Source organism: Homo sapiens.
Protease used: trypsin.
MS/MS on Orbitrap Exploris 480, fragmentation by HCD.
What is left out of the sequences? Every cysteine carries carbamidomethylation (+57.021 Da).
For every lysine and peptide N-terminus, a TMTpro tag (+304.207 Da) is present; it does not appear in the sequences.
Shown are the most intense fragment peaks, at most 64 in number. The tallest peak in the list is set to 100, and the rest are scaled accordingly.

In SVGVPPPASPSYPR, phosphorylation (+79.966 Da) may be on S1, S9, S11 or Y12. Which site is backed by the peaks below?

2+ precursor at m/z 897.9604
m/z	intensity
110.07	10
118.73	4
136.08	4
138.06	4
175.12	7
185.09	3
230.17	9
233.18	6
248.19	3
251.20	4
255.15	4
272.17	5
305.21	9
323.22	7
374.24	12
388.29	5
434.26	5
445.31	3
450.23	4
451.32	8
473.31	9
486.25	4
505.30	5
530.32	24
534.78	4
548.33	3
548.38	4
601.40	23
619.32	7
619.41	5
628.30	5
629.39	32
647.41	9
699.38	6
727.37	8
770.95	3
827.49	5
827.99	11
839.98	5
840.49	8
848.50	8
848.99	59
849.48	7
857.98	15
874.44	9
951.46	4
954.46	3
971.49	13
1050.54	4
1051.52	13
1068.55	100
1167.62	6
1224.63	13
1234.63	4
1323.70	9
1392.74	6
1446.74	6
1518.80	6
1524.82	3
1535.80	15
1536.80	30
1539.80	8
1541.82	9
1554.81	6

The evidence from y9 at 971.49, y10 at 1068.55 and y12 at 1224.63 fits S1 and not S9. Ion(s) y9 at 971.49, y10 at 1068.55 and y12 at 1224.63: match for S1, no match for S11. Placement on S1 fits y9 at 971.49, y10 at 1068.55 and y12 at 1224.63; placement on Y12 does not. It is on S1, making the peptide S[Phospho]VGVPPPASPSYPR.

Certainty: almost certain, 99%
Ion assignments: y10 at 1068.55, b4-H3PO4 at 629.39, b3-H3PO4 at 530.32, y10-NH3 at 1051.52, y12 at 1224.63, y9 at 971.49, y13 at 1323.70, intact tag at 305.21, b2-H3PO4 at 473.31, y8 at 874.44, b4 at 727.37, y5 at 619.32, y1 at 175.12, a4 at 699.38, y11 at 1167.62, y2 at 272.17, b3 at 628.30, int(PPPAS) at 450.23, y9(2+) at 486.25, y10(2+) at 534.78, y2-NH3 at 255.15, Y immonium at 136.08, y10-H2O at 1050.54, y9-NH3 at 954.46, int(SP) at 185.09